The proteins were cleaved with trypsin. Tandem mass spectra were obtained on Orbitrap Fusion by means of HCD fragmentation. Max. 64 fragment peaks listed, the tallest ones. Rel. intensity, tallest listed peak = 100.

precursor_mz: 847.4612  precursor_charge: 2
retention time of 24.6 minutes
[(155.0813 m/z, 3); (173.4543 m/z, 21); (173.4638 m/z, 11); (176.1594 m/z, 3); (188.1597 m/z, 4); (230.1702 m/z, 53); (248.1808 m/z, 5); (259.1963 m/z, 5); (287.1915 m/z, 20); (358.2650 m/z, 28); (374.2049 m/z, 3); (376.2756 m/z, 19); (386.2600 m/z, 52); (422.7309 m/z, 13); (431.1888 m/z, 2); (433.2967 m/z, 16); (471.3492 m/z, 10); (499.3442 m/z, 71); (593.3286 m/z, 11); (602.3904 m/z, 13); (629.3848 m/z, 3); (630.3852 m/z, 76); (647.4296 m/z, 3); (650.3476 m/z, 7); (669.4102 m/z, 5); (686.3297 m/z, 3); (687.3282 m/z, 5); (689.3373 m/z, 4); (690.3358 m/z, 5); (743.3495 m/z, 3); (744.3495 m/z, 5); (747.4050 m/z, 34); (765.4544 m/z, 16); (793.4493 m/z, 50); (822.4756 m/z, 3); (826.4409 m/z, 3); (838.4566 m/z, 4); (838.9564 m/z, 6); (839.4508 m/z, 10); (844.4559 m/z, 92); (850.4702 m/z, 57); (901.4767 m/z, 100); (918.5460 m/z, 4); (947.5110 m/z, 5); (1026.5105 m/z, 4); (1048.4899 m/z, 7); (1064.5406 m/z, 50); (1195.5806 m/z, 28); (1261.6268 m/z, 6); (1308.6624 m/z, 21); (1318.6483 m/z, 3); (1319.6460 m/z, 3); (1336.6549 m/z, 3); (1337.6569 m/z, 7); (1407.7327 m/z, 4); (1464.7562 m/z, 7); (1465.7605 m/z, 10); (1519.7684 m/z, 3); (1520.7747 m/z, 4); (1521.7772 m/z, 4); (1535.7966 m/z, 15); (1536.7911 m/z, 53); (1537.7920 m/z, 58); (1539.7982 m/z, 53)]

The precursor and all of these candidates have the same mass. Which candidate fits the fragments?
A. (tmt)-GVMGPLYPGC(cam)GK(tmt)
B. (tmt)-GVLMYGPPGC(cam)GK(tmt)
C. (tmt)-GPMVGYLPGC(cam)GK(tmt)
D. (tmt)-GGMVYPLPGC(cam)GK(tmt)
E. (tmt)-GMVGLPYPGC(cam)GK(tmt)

Candidate B.

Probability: 0.99
Fragment annotation: 155.08 [int(GP)], 230.17 [whole tag], 259.20 [a1+], 287.19 [b1+], 358.27 [a2+], 376.28 [y1+], 386.26 [b2+], 422.73 [y6++], 433.30 [y2+], 471.35 [a3+], 499.34 [b3+], 593.33 [y3+], 602.39 [a4+], 630.39 [b4+], 650.35 [y4+], 747.41 [y5+], 765.45 [a5+], 793.45 [b5+], 822.48 [a6+], 838.46 [precursor-H2O++], 838.96 [precursor-NH3++], 839.45 [precursor-NH3++ iso1], 844.46 [y6+], 850.47 [b6+], 901.48 [y7+], 1064.54 [y8+], 1195.58 [y9+], 1261.63 [b10+], 1308.66 [y10+], 1318.65 [b11+], 1319.65 [b11+ iso1], 1407.73 [y11+]